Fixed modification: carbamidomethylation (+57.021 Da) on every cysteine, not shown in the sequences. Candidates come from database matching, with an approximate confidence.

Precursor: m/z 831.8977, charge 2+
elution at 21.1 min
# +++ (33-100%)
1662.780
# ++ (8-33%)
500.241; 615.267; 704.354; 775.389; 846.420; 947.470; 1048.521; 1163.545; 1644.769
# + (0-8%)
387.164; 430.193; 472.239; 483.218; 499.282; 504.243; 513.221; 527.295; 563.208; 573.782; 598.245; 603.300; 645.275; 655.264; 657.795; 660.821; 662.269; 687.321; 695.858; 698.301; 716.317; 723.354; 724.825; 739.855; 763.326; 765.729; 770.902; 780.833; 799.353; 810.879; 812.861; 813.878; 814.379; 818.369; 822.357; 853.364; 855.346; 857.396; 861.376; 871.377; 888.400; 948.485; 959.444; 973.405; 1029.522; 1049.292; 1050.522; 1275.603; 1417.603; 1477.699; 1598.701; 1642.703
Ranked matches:
  ANSNLDTTAATEDLAR | 0.99
Modifications: none
Molecular formula: C66H111N21O29
Calculated monoisotopic mass: 1661.7857 Da
Backbone bonds with an ion: 9 of 15
Observed mass: 1661.781 Da
Residues whose order the peaks leave open: A1-N2, S3-N4, E12-R16
Assignments:
m/z 603.30: y5
m/z 704.35: y6
m/z 775.39: y7
m/z 846.42: y8
m/z 947.47: y9
m/z 1048.52: y10
m/z 1163.55: y11
m/z 1477.70: y14
m/z 387.16: b4
m/z 500.24: b5
m/z 615.27: b6
m/z 716.32: b7
m/z 888.40: b9
m/z 959.44: b10
m/z 687.32: y6-17
m/z 483.22: b5-17
m/z 598.25: b6-17
m/z 698.30: b7-18
m/z 799.35: b8-18
m/z 871.38: b9-17
m/z 1662.78: parent
m/z 430.19: internal SNLD

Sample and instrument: The sample under study is from Periconia digitata. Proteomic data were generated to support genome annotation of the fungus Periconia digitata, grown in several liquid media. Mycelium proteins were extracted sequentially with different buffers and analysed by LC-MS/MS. Recorded for this sample: strain: Y3 (CNCM I-4278); material: mycelium. Digestion: trypsin. Mass spectrometer: timsTOF Pro.